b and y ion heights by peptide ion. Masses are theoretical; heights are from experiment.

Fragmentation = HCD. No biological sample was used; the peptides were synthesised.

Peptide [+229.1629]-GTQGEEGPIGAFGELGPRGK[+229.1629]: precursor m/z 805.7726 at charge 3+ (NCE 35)
287.192|20.0 "b1",
376.276|60.0 "y1",
388.239|40.0 "b2",
428.782|100.0 "y6(2+)",
433.297|40.0 "y2",
516.298|40.0 "b3",
573.319|20.0 "b4",
595.348|20.0 "y9(2+)",
659.377|40.0 "y11(2+)",
702.362|60.0 "b5",
743.473|20.0 "y5",
764.446|40.0 "y13(2+)",
792.957|100.0 "y14(2+)",
831.405|80.0 "b6",
857.478|40.0 "y15(2+)",
888.426|100.0 "b7",
950.510|60.0 "y17(2+)",
1014.539|20.0 "y18(2+)",
1042.621|40.0 "y8",
1098.563|40.0 "b9",
1155.584|20.0 "b10",
1189.689|20.0 "y9",
1226.621|40.0 "b11",
1317.748|40.0 "y11",
1559.754|20.0 "b14"

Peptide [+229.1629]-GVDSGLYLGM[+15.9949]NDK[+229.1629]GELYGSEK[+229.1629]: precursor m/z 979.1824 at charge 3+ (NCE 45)
287.192|49.0 "b1",
376.276|38.0 "y1",
386.260|27.0 "b2",
501.287|100.0 "b3",
505.318|13.0 "y2",
588.319|26.0 "b4",
592.350|10.0 "y3",
645.341|61.0 "b5",
649.372|28.0 "y4",
734.924|4.0 "y9(2+)",
758.425|53.0 "b6",
812.435|18.0 "y5",
849.459|1.0 "y11(2+)",
921.488|30.0 "b7",
925.519|10.0 "y6",
1034.572|9.0 "b8",
1054.562|2.0 "y7",
1091.593|6.0 "b9",
1111.583|10.0 "y8",
1174.614|2.0 "y17(2+)"

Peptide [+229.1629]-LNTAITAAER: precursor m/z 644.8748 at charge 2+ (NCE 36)
175.119|100.0 "y1",
304.162|14.0 "y2",
343.254|40.0 "b1",
457.297|16.0 "b2",
547.283|8.0 "y5",
558.345|15.0 "b3",
629.382|40.0 "b4",
660.367|9.0 "y6",
731.405|12.0 "y7",
742.466|28.0 "b5",
832.452|7.0 "y8",
843.514|13.0 "b6",
914.551|10.0 "b7",
946.495|37.0 "y9",
985.588|13.0 "b8",
1114.631|14.0 "b9"

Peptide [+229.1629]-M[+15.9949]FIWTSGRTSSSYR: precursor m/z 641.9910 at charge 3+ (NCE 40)
175.119|100.0 "y1",
338.182|9.0 "y2",
377.206|14.0 "b1",
425.214|7.0 "y3",
428.717|2.0 "y7(2+)",
457.228|10.0 "y8(2+)",
500.744|32.0 "y9(2+)",
512.246|13.0 "y4",
524.274|16.0 "b2",
551.268|8.0 "y10(2+)",
599.278|25.0 "y5",
637.358|15.0 "b3",
644.307|12.0 "y11(2+)",
700.326|41.0 "y6",
700.849|10.0 "y12(2+)",
774.384|24.0 "y13(2+)",
793.895|3.0 "b12(2+)",
823.437|4.0 "b4",
1000.481|4.0 "y9",
1101.528|3.0 "y10",
1287.608|3.0 "y11"